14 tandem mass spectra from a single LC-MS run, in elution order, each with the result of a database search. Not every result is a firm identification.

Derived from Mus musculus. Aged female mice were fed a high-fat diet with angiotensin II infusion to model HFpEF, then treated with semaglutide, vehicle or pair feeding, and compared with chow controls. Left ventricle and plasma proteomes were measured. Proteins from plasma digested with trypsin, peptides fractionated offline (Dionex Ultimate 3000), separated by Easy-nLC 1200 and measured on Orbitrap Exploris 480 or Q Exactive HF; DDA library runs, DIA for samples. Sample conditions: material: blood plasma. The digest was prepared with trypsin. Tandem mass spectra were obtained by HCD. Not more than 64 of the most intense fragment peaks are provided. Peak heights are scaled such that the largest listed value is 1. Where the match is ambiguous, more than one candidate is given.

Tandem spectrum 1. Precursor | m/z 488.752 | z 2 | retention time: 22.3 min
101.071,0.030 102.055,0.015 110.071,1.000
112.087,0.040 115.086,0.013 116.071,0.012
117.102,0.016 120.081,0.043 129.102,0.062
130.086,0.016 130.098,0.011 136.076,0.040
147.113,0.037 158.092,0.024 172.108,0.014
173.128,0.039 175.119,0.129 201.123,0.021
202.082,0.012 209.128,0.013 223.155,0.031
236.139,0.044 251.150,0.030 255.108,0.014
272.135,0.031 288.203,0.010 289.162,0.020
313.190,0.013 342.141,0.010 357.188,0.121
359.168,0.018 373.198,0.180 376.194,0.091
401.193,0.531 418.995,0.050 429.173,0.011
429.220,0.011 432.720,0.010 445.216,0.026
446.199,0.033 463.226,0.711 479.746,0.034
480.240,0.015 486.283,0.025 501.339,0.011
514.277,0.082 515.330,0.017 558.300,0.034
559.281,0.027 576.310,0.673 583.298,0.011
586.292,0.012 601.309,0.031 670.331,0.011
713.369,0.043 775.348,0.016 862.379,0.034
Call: RGTAAGSSNR
Confidence in the match: 50%
Alternatives: nothing close
Fragment assignments: 463.226 = y4 | 175.119 = y1 | 376.194 = y3 | 514.277 = b6 | 112.087 = imm(R-NH3) | 479.746 = p-H2O²⁺ | 446.199 = y4-NH3 | 601.309 = b7 | 272.135 = y2-NH3 | 445.216 = y4-H2O | 158.092 = y1-NH3 | 289.162 = y2 | 359.168 = y3-NH3 | 480.240 = p-NH3²⁺ | 583.298 = b7-H2O | 670.331 = b8-H2O

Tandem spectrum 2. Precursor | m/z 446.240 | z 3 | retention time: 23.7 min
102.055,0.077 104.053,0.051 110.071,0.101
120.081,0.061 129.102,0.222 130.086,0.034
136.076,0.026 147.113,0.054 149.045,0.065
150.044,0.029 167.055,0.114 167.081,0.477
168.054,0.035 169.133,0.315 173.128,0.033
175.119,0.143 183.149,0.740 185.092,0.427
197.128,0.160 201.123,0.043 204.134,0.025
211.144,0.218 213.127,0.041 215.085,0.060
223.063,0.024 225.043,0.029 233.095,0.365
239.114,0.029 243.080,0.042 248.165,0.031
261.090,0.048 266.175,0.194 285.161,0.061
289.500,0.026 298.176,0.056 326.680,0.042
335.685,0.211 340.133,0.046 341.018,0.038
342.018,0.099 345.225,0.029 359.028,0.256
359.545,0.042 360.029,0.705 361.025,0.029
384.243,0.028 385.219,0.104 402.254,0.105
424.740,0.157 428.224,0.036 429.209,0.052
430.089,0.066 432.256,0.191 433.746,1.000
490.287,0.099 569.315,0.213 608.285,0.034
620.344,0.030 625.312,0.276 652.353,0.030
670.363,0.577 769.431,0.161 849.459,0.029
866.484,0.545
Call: EMPLPVTHSAVR
Confidence in the match: 99%
Alternatives: nothing close
Fragment assignments: 433.746 = y8²⁺ | 183.149 = internal PL-CO | 670.363 = y6 | 866.484 = y8 | 233.095 = a2 | 169.133 = internal PV-CO | 211.144 = internal PL | 569.315 = y5 | 335.685 = y6²⁺ | 432.256 = y4 | 769.431 = y7 | 197.128 = internal PV | 424.740 = y8-H2O²⁺ | 175.119 = y1 | 385.219 = y7²⁺ | 110.071 = imm(H) | 490.287 = y9²⁺ | 102.055 = a1 | 285.161 = y5²⁺ | 298.176 = internal PVT | 104.053 = imm(M) | 261.090 = b2 | 340.133 = b3-H2O | 201.123 = internal VT | 243.080 = b2-H2O | 326.680 = y6-H2O²⁺ | 359.545 = y10³⁺ | 173.128 = internal VT-CO | 652.353 = y6-H2O | 849.459 = y8-NH3 | 345.225 = y3 | 239.114 = internal TH

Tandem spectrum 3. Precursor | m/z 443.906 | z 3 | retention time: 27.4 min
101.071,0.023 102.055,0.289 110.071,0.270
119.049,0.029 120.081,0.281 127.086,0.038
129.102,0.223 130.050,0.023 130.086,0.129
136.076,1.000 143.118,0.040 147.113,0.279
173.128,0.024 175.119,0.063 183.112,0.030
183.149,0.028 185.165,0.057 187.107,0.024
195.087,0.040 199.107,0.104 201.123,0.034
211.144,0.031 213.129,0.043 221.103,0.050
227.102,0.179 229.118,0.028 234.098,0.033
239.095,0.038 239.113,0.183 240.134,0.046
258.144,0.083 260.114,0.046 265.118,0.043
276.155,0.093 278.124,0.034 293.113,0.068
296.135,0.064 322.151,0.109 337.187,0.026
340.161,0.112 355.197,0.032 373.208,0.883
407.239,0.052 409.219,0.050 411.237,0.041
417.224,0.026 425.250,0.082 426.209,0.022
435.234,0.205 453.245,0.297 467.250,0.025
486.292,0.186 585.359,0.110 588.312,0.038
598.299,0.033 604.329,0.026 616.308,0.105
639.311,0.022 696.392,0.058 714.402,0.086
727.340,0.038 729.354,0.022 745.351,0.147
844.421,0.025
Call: none found

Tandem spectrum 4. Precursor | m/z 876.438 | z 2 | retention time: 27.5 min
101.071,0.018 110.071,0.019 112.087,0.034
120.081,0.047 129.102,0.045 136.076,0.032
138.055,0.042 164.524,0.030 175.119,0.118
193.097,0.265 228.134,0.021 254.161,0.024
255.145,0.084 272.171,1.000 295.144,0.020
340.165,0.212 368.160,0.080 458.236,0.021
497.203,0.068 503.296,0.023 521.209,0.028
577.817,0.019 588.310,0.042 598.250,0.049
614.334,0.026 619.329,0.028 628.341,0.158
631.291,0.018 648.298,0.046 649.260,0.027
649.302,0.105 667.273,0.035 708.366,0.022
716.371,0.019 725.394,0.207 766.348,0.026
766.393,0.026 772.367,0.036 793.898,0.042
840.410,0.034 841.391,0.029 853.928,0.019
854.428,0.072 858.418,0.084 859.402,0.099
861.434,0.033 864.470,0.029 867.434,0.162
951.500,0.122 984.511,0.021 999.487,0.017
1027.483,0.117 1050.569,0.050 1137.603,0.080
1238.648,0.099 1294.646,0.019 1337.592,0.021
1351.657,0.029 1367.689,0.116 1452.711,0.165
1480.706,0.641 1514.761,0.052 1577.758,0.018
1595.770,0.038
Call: [Carbamidomethyl]-YFETSVSRPGLGEPR
Confidence in the match: 90%
Alternatives: nothing close
Fragment assignments: 272.171 = y2 | 1480.706 = b13 | 193.097 = a1 | 340.165 = a2 | 725.394 = y7 | 1452.711 = a13 | 867.434 = p-H2O²⁺ | 628.341 = y6 | 951.500 = y9-NH3 | 175.119 = y1 | 1027.483 = b8 | 1367.689 = y13-NH3 | 1238.648 = y12-NH3 | 255.145 = y2-NH3 | 1137.603 = y11-NH3 | 368.160 = b2 | 497.203 = b3 | 1514.761 = y14-NH3 | 1050.569 = y10-NH3 | 598.250 = b4 | 120.081 = imm(F) | 667.273 = b5-H2O | 112.087 = imm(R-NH3) | 136.076 = imm(Y) | 1351.657 = b12 | 864.470 = y8-NH3 | 619.329 = y12-H2O²⁺ | 766.393 = y14²⁺ | 254.161 = y2-H2O | 708.366 = y7-NH3 | 228.134 = internal GLG | 458.236 = y4 | 577.817 = y11²⁺ | 1294.646 = b11 | 1577.758 = b14 | 999.487 = a8

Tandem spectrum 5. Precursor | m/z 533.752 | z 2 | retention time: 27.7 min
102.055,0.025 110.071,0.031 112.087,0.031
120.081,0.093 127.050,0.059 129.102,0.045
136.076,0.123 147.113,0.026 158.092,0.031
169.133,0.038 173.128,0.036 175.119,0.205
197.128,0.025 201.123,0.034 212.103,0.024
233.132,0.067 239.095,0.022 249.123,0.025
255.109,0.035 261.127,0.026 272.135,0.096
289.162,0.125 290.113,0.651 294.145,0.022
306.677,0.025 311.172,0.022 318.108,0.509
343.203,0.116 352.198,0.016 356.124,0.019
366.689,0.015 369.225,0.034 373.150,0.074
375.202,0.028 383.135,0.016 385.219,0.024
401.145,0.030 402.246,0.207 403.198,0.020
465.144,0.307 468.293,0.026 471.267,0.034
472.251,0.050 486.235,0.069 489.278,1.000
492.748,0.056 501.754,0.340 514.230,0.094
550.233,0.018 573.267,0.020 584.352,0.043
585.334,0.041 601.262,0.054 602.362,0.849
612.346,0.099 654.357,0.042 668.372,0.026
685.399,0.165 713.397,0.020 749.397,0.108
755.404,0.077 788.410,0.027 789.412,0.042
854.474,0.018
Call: D[Dehydrated]GYM[Oxidation]LSLNR
Confidence in the match: 85%
Alternatives: nothing close
Fragment assignments: 489.278 = y4 | 602.362 = y5 | 290.113 = a3 | 318.108 = b3 | 501.754 = p-CH4SO²⁺ | 465.144 = b4 | 402.246 = y3 | 175.119 = y1 | 685.399 = y6-CH4SO | 289.162 = y2 | 136.076 = imm(Y) | 343.203 = y6-CH4SO²⁺ | 749.397 = y6 | 272.135 = y2-NH3 | 514.230 = b5-CH4SO | 233.132 = internal M[Oxidation]L-CO | 127.050 = a2 | 601.262 = b6-CH4SO | 472.251 = y4-NH3 | 584.352 = y5-H2O | 585.334 = y5-NH3 | 173.128 = internal LS-CO | 201.123 = internal LS | 471.267 = y4-H2O | 112.087 = imm(R-NH3) | 158.092 = y1-NH3 | 401.145 = b4-CH4SO | 375.202 = y6²⁺ | 261.127 = internal M[Oxidation]L | 385.219 = y3-NH3 | 366.689 = y6-NH3²⁺

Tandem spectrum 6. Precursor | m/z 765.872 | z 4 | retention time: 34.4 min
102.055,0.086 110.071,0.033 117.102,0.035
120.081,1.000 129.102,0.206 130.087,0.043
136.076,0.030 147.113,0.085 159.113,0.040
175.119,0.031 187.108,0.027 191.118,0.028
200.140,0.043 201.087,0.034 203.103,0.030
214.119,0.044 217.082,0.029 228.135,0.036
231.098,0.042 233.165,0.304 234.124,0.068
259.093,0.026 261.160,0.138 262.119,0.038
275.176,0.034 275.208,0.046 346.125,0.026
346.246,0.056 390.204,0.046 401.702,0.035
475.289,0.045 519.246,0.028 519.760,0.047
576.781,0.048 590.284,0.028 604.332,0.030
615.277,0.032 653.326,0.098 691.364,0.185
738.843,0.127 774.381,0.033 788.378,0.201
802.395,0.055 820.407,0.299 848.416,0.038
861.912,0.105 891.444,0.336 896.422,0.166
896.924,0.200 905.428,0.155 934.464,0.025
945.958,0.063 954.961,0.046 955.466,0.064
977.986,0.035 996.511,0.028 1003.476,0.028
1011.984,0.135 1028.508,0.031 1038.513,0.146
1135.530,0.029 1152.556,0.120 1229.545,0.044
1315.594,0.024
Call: FLEEAKNH[Oxidation]YQAEVFSVNFAESEEAKK
Confidence in the match: 60%
Alternatives: nothing close
Fragment assignments: 120.081 = imm(F) | 891.444 = y8 | 233.165 = a2 | 820.407 = y7 | 129.102 = y1-H2O | 788.378 = b13²⁺ | 896.924 = b15-H2O²⁺+i | 691.364 = y6 | 896.422 = b15-H2O²⁺ | 905.428 = b15²⁺ | 1038.513 = y9 | 261.160 = b2 | 1011.984 = b17²⁺ | 738.843 = b12²⁺ | 1152.556 = y10 | 861.912 = b14²⁺ | 102.055 = imm(E) | 147.113 = y1 | 234.124 = internal NF-CO | 955.466 = b16²⁺+i | 945.958 = b16-H2O²⁺ | 346.246 = y3 | 802.395 = y7-H2O | 576.781 = y10²⁺ | 519.760 = y9²⁺ | 275.208 = y2 | 954.961 = b16²⁺ | 390.204 = b3 | 475.289 = y4 | 214.119 = internal VN | 200.140 = internal AK | 130.087 = y1-NH3 | 231.098 = internal EE-CO | 159.113 = internal SV-CO | 262.119 = internal NF | 848.416 = y15-H2O²⁺ | 401.702 = y7-H2O²⁺ | 201.087 = internal EA | 110.071 = imm(H) | 136.076 = imm(Y) | 604.332 = y5 | 217.082 = internal ES | 1135.530 = y10-NH3 | 590.284 = b5 | 519.246 = b4 | 1003.476 = b17-NH3²⁺ | 187.108 = internal SV | 346.125 = internal ESE | 259.093 = internal EE

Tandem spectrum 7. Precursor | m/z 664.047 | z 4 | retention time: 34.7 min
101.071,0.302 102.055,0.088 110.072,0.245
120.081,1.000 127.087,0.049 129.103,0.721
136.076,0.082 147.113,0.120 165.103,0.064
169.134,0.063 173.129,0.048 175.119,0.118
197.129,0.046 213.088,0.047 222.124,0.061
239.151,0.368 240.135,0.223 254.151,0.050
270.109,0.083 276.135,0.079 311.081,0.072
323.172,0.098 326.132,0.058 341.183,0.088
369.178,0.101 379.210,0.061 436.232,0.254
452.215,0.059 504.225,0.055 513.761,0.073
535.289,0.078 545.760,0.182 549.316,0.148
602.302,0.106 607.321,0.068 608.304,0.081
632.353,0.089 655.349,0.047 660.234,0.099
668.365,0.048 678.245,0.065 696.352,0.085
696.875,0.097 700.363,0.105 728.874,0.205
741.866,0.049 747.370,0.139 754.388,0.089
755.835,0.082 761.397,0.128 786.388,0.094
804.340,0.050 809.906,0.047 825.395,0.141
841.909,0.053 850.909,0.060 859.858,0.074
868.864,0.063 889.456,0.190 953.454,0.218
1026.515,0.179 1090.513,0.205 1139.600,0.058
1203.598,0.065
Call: QKPDGVFQEDGPVIHQEM[Oxidation]IGGFR with an iron(III) ion in place of three protons (+52.911 Da); the site is not settled
Confidence in the match: 90%
Alternatives: nothing close
Fragment assignments: 120.081 = b2-H2O²⁺ | 239.151 = b2-H2O | 101.071 = a1 | 436.232 = y4 | 110.072 = imm(H) | 240.135 = b2-NH3 | 953.454 = y8 | 1090.513 = y9 | 728.874 = y13²⁺ | 889.456 = y8-CH4SO | 545.760 = y9²⁺ | 1026.515 = y9-CH4SO | 549.316 = y5 | 825.395 = y7 | 761.397 = y7-CH4SO | 175.119 = y1 | 602.302 = y10²⁺ | 700.363 = y12²⁺ | 369.178 = internal DGPV | 660.234 = b6-H2O | 696.875 = y13-CH4SO²⁺ | 786.388 = y14²⁺ | 754.388 = y14-CH4SO²⁺ | 632.353 = y6-CH4SO | 102.055 = imm(E) | 696.352 = y6 | 270.109 = internal DGP | 276.135 = internal FQ | 513.761 = y9-CH4SO²⁺ | 678.245 = b6 | 1203.598 = y10 | 169.134 = internal PV-CO | 379.210 = y3 | 850.909 = y15²⁺ | 1139.600 = y10-CH4SO | 841.909 = y15-H2O²⁺ | 254.151 = internal GPV | 668.365 = y12-CH4SO²⁺ | 197.129 = internal PV

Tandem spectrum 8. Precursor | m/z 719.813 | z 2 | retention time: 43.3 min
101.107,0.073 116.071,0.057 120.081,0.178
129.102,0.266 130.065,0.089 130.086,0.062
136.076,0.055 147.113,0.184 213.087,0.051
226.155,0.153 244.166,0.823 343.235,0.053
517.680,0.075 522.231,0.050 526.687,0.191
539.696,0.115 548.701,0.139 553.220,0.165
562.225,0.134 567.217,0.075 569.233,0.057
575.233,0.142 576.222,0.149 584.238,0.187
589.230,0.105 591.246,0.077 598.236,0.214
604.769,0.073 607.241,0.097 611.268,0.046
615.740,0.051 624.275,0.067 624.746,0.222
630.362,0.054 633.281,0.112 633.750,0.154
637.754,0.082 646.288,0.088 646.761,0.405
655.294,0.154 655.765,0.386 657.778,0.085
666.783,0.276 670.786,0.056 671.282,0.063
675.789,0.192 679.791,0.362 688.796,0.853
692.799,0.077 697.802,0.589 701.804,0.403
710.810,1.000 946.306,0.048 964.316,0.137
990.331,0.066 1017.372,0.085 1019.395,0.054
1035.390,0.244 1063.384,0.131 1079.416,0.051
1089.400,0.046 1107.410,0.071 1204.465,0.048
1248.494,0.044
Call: ETFTYEWTVPK plus a calcium ion in place of two protons (+37.947 Da), site not determined
Confidence in the match: 90%
Alternatives: nothing close
Fragment assignments: 710.810 = p-H2O²⁺ | 244.166 = y2 | 129.102 = y1-H2O | 147.113 = y1 | 120.081 = imm(F) | 655.294 = y10²⁺ | 226.155 = y2-H2O | 646.288 = y10-H2O²⁺ | 101.107 = imm(K) | 604.769 = y9²⁺ | 130.086 = y1-NH3 | 136.076 = imm(Y) | 630.362 = y5 | 343.235 = y3 | 213.087 = b2-H2O | 522.231 = y8-H2O²⁺

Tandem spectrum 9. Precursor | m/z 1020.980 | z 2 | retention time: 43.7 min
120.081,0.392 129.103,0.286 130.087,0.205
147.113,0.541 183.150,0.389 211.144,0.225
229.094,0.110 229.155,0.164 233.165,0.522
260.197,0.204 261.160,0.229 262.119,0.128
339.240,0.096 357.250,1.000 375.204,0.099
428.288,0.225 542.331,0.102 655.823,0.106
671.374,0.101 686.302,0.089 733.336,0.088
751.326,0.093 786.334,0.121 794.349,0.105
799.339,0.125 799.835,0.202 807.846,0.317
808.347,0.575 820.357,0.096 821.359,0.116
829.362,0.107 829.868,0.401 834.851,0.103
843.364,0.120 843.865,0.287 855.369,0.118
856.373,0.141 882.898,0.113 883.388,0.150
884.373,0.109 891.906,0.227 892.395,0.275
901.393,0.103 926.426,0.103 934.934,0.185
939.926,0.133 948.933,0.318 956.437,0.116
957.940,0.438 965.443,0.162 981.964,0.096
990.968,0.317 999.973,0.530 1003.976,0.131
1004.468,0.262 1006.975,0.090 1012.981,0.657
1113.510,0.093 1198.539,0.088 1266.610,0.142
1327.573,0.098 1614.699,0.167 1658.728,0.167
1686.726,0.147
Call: IFNNGADLSGITEENAPLK + a potassium ion in place of a proton (+37.956 Da) (site open)
Confidence in the match: 90%
Alternatives: nothing close
Fragment assignments: 357.250 = y3 | 147.113 = y1 | 233.165 = a2 | 120.081 = imm(F) | 129.103 = y1-H2O | 261.160 = b2 | 428.288 = y4 | 130.087 = y1-NH3 | 260.197 = y2 | 542.331 = y5 | 671.374 = y6 | 375.204 = b3 | 339.240 = y3-H2O

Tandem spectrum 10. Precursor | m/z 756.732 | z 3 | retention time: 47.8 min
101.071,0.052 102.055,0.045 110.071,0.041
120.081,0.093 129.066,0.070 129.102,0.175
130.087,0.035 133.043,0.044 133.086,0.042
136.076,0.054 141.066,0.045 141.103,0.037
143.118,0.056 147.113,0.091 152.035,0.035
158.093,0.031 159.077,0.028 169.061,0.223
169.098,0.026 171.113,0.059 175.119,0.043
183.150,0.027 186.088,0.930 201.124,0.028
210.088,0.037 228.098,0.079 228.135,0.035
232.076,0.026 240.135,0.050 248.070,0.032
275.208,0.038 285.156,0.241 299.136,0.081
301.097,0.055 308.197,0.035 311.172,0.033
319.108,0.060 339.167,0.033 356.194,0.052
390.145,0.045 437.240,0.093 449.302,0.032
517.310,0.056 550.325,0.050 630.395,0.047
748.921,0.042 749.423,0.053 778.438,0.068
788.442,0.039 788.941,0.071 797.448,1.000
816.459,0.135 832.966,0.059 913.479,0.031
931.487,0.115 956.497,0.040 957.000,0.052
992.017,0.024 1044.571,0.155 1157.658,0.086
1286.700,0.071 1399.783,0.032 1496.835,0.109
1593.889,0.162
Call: GQVASC[Carbamidomethyl]APPLEILN[Deamidated]GEINGAKK as its M+1 isotope
Confidence in the match: 90%
Alternatives: nothing close
Fragment assignments: 797.448 = y15²⁺ | 186.088 = b2 | 285.156 = b3 | 169.061 = b2-NH3 | 129.102 = y1-H2O | 1593.889 = y15 | 1044.571 = y10 | 816.459 = y8 | 931.487 = y9 | 1496.835 = y14 | 437.240 = internal PPLE | 147.113 = y1 | 1157.658 = y11 | 1286.700 = y12 | 788.941 = y15-NH3²⁺ | 129.066 = internal GA | 319.108 = internal ASC[Carbamidomethyl] | 171.113 = internal VA | 832.966 = y16²⁺ | 143.118 = internal VA-CO | 517.310 = y5 | 301.097 = internal ASC[Carbamidomethyl]-H2O | 749.423 = y14²⁺+i | 356.194 = b4 | 101.071 = imm(Q) | 957.000 = y18²⁺+i | 550.325 = internal PPLEI | 630.395 = y6 | 390.145 = internal ASC[Carbamidomethyl]A | 102.055 = imm(E) | 141.066 = internal AS-H2O | 133.043 = imm(C(cam)) | 748.921 = y14²⁺ | 956.497 = y18²⁺ | 788.442 = y15-H2O²⁺ | 275.208 = y2 | 141.103 = internal AP-CO | 308.197 = internal PPL | 228.135 = internal QV | 130.087 = y1-NH3 | 339.167 = b4-NH3 | 1399.783 = y13 | 248.070 = internal SC[Carbamidomethyl] | 158.093 = a2 | 913.479 = y9-H2O | 159.077 = internal AS | 169.098 = internal AP | 232.076 = internal C[Carbamidomethyl]A | 992.017 = y19²⁺

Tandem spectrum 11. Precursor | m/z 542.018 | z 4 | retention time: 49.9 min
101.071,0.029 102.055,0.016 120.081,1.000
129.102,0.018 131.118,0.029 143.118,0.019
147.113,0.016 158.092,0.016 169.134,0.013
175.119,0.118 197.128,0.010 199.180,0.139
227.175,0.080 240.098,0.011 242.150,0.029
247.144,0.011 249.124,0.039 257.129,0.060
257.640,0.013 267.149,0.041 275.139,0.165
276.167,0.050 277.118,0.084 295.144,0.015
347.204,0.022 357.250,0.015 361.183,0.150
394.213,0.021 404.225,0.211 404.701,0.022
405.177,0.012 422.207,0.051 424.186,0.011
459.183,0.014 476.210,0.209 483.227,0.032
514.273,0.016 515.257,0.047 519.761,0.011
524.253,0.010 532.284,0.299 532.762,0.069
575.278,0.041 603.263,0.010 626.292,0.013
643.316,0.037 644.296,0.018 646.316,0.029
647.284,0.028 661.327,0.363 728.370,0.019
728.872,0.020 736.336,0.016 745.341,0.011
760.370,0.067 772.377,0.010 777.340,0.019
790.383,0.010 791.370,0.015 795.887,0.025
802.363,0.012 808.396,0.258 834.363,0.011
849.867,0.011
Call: IILQGSPVVQM[Oxidation]AEDAVDGER plus a sodium ion in place of a proton (+21.982 Da), site not determined
Confidence in the match: 35%
Alternatives: nothing close
Fragment assignments: 476.210 = y4 | 361.183 = y3 | 199.180 = a2 | 175.119 = y1 | 227.175 = b2 | 575.278 = y5 | 101.071 = imm(Q) | 646.316 = y6 | 777.340 = y14²⁺ | 158.092 = y1-NH3 | 102.055 = imm(E) | 459.183 = y4-NH3

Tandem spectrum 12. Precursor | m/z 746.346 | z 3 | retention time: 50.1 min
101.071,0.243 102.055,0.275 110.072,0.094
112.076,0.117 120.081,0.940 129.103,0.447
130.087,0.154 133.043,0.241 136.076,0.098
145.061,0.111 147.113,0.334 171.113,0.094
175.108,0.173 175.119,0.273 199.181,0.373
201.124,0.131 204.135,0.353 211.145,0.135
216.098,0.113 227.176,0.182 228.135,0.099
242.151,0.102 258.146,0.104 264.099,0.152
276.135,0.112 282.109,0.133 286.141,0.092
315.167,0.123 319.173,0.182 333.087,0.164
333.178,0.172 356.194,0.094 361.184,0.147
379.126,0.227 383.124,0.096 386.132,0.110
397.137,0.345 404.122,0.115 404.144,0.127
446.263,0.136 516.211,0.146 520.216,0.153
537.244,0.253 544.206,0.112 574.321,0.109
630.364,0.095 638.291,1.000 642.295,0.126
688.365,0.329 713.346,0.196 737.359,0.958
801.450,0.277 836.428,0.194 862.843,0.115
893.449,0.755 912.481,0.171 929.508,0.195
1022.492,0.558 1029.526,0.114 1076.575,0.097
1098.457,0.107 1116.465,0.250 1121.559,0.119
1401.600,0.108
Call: GDSGSPLVC[Carbamidomethyl]GDAVEGVVTW[Dioxidation]GSR
Confidence in the match: 90%
Alternatives: nothing close
Fragment assignments: 638.291 = y5 | 737.359 = y6 | 893.449 = y8 | 1022.492 = y9 | 102.055 = imm(E) | 175.119 = y1 | 537.244 = y4 | 1116.465 = b12 | 133.043 = imm(C(cam)) | 713.346 = b8 | 836.428 = y7 | 319.173 = y3 | 333.087 = internal C[Carbamidomethyl]GD | 520.216 = y4-NH3 | 404.144 = b5 | 642.295 = internal PLVC[Carbamidomethyl]GD | 1121.559 = y10 | 404.122 = internal C[Carbamidomethyl]GDA | 145.061 = a2 | 386.132 = b5-H2O | 1401.600 = b15 | 1098.457 = b12-H2O | 286.141 = internal DAV

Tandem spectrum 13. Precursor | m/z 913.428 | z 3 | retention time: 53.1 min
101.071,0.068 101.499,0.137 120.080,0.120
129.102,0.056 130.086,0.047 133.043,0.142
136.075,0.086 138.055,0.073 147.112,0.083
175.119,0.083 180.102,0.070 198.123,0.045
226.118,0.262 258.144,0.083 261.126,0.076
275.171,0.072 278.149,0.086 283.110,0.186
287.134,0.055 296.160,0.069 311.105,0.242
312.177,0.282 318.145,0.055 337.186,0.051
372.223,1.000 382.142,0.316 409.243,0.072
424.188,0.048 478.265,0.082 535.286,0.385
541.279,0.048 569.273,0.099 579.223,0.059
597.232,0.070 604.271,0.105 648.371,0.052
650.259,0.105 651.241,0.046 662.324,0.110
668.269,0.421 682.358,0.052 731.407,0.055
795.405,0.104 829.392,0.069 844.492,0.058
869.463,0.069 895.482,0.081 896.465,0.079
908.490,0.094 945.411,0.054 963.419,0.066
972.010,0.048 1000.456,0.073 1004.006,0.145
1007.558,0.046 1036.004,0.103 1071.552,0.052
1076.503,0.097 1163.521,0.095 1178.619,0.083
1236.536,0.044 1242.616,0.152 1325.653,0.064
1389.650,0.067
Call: M[Oxidation]YASQAPPTLC[Carbamidomethyl]LM[Dioxidation]GNYLMIYPQK
Confidence in the match: 50%
Alternatives: M[Oxidation]YASQAPPTLC[Carbamidomethyl]LMGNYLM[Dioxidation]IYPQK (prob. 35%)
Fragment assignments, taking the likeliest candidate: 372.223 = y3 | 668.269 = b6 | 535.286 = y4 | 382.142 = b3 | 226.118 = internal PQ | 311.105 = b2 | 283.110 = a2 | 133.043 = imm(C(cam)) | 604.271 = b6-CH4SO | 650.259 = b6-H2O | 1036.004 = y17²⁺ | 569.273 = internal PPTLC[Carbamidomethyl] | 1076.503 = b10 | 136.075 = imm(Y) | 278.149 = internal PPT-H2O | 147.112 = y1 | 258.144 = y2-NH3 | 275.171 = y2 | 409.243 = internal PPTL | 597.232 = b5 | 296.160 = internal PPT | 101.071 = imm(Q) | 1389.650 = y11 | 963.419 = b9 | 579.223 = b5-H2O | 129.102 = y1-H2O | 318.145 = b3-CH4SO | 287.134 = internal ASQ | 945.411 = b9-H2O | 682.358 = internal PPTLC[Carbamidomethyl]L | 648.371 = y5 | 130.086 = y1-NH3 | 651.241 = b6-NH3 | 198.123 = internal PQ-CO | 1236.536 = b11

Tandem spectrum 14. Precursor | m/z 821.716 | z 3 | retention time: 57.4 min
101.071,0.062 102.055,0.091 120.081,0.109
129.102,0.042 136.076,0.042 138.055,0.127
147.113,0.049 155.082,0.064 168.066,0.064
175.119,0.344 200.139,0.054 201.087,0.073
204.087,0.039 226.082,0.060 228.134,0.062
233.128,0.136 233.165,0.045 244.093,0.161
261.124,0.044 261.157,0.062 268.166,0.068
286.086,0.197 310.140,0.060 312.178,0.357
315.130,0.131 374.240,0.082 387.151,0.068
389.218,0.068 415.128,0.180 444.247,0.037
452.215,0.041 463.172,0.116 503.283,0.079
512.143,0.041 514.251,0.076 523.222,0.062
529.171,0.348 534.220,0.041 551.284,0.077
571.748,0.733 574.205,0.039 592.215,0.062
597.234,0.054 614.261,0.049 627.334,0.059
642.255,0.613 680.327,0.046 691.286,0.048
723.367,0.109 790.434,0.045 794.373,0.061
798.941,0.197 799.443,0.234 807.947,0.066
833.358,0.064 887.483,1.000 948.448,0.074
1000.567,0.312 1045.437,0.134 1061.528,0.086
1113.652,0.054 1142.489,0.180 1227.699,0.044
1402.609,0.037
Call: LFQEEFPGIPYPPDAAVEC[Trioxidation]HR
Confidence in the match: 90%
Alternatives: nothing close
Fragment assignments: 571.748 = y10²⁺ | 312.178 = y2 | 175.119 = y1 | 1142.489 = y10 | 1045.437 = y9 | 463.172 = y3 | 120.081 = imm(F) | 102.055 = imm(E) | 1061.528 = b9 | 551.284 = internal PPDAAV | 948.448 = b8 | 387.151 = internal QEE | 268.166 = internal PGI | 389.218 = b3 | 833.358 = y7 | 523.222 = y9²⁺ | 101.071 = imm(Q) | 592.215 = y4 | 261.157 = b2 | 794.373 = b6 | 310.140 = internal PPD | 691.286 = y5 | 233.165 = a2 | 136.076 = imm(Y) | 452.215 = internal PPDAA | 534.220 = internal FQEE | 574.205 = y4-H2O | 1402.609 = y12